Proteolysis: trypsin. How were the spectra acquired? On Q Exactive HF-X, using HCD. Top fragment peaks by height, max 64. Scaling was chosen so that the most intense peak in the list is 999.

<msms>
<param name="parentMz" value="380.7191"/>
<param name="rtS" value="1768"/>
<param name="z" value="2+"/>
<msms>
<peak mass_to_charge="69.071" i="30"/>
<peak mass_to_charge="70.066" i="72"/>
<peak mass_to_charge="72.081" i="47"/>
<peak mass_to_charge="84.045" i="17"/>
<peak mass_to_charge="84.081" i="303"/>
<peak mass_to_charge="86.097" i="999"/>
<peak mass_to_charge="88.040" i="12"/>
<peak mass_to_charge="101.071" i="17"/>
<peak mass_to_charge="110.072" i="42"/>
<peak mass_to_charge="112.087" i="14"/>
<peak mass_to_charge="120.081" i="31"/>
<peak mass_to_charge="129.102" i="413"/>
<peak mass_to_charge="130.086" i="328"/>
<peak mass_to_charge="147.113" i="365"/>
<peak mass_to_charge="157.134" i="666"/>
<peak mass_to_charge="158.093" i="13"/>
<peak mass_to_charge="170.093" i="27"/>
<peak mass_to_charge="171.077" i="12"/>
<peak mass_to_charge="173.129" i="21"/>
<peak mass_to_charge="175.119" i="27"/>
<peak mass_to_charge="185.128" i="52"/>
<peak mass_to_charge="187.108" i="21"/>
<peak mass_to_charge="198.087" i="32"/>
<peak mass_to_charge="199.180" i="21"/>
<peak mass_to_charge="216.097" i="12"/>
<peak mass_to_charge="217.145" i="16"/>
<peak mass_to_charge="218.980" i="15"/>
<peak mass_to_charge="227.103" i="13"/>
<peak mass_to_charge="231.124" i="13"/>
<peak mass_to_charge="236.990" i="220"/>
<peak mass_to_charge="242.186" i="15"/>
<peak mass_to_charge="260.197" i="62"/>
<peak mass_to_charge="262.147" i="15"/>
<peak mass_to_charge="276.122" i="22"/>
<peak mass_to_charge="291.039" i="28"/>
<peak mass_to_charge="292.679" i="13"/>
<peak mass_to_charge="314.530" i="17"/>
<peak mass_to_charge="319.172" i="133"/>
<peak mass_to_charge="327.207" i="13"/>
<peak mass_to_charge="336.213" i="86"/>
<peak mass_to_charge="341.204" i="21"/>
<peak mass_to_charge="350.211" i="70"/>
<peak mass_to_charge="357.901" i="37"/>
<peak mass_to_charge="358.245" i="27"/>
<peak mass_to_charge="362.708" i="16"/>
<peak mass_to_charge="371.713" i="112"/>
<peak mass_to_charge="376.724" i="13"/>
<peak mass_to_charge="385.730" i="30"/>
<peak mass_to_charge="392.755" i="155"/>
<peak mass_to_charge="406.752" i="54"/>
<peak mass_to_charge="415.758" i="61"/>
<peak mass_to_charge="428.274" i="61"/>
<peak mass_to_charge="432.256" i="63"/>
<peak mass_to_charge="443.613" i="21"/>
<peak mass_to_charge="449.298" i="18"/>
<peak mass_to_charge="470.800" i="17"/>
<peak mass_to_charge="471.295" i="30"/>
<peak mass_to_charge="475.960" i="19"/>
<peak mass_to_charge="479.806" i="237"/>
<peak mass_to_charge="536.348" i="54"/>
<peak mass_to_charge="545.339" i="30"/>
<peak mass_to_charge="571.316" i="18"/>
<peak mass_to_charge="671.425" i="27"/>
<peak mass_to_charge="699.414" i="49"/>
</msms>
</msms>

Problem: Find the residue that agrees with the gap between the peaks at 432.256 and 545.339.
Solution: Delta = 113.083; match: leucine or isoleucine (L/I) (residue mass 113.084).

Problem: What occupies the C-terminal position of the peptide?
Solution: R, that is, arginine.

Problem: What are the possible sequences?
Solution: {"QSLLGSR": "near certain"}

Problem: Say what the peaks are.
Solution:
- imm. L/I, 86.097
- y3, 319.172
- parent-H2O(2+), 371.713
- y4, 432.256
- b2-H2O, 198.087
- y5, 545.339
- y1, 175.119
- imm. Q-NH3, 84.045
- a1, 101.071
- imm. R-NH3, 112.087
- y1-NH3, 158.093
- b2, 216.097

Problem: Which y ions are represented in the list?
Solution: y1, y3, y4 and y5.

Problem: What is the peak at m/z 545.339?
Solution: m/z 545.339: y5, the last 5 residues (LLGSR), charge 1+.